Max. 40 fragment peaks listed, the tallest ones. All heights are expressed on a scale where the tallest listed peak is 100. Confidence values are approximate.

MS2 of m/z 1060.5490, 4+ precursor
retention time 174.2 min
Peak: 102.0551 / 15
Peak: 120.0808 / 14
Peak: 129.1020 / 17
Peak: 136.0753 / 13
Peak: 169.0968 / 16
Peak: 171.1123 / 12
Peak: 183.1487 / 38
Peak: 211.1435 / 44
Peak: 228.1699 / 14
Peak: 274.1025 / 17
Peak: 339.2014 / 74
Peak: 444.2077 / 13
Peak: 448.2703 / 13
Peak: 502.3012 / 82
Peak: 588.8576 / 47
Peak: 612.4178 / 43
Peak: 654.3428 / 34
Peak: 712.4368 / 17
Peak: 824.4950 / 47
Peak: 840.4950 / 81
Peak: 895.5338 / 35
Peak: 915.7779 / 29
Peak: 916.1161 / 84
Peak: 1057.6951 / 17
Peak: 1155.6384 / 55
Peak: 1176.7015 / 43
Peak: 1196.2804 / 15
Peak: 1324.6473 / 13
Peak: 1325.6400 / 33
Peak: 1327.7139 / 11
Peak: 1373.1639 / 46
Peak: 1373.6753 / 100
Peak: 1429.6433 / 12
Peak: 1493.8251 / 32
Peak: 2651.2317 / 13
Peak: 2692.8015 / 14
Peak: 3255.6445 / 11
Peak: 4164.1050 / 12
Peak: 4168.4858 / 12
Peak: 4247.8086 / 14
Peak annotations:
mz,ion
612.4178,y5
824.4950,y7 +PD
895.5338,y8 +A
448.2703,y8(2+)
1176.7015,y11 +PAI
588.8576,y11(2+)
1324.6473,y24(2+)
1373.1639,y25(2+) +P
915.7779,y25(3+)
171.1123,b2 +AV
444.2077,b5 +SAD
654.3428,b7 +PL
1155.6384,b12
1493.8251,b15 +PLQ
274.1025,SAD internal
339.2014,PLQ internal
502.3012,PLPPP internal
102.0551,E immonium
120.0808,F immonium
136.0753,Y immonium
916.1161,y25(3+) M+1
1373.6753,y25(2+) M+1
Candidate: AVSADPLPPPPLPLQPPFGPDFYSSDTEEPAIAPDLKPVR selected as M+1 (0.90)
Modifications: none; Chemical formula: C197H297N45O59; Protein's organism: Homo sapiens

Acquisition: The sample under study is from Homo sapiens. Sample details: method: strong cation exchange fractionation; extract: strong cation exchange peptide fraction; fraction: SCX fraction 4. enzyme=trypsin. The method of fragmentation was HCD.